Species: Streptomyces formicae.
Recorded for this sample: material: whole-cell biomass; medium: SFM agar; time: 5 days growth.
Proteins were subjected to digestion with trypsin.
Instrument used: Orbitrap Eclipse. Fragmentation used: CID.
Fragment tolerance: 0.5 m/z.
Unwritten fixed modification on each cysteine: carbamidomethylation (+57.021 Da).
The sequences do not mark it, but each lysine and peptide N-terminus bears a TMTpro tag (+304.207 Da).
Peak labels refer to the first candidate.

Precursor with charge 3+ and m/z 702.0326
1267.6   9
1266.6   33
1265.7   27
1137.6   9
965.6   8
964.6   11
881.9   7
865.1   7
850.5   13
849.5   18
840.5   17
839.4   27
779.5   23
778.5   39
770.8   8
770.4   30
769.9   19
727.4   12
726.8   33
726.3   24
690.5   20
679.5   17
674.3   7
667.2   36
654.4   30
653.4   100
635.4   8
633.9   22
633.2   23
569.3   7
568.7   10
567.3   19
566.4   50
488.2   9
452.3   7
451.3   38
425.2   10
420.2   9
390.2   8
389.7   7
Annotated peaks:
* 389.7 = b5++
* 420.2 = y4++
* 451.3 = y1
* 452.3 = y1 isotope
* 566.4 = y2
* 567.3 = y2 isotope
* 568.7 = b9++
* 633.2 = b10++
* 635.4 = y3-H2O
* 653.4 = y3
* 654.4 = y3 isotope
* 679.5 = b4
* 726.8 = b11++
* 770.4 = b12++
* 778.5 = b5
* 779.5 = b5 isotope
* 839.4 = y4
* 840.5 = y4 isotope
* 849.5 = b6
* 964.6 = b7
* 965.6 = b7 isotope
* 1265.7 = b10
Interpretation: GVFAVADGDEWSDK
Estimated confidence: 99%
Competing matches: nothing close
Modifications: only the fixed ones; Chemical formula: C82[13C]14H144N18[15N]4O30; Calculated mass: 2103.0770 Da; Mass error: -0.5 ppm; Share of listed intensity explained: 68%; Cleavages seen: 9 of 13; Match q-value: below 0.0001; From protein: Nucleotide pyrophosphatase (KY5_2995c, A0A291Q963); Residues: 382-395; Observed mass: 2103.076 Da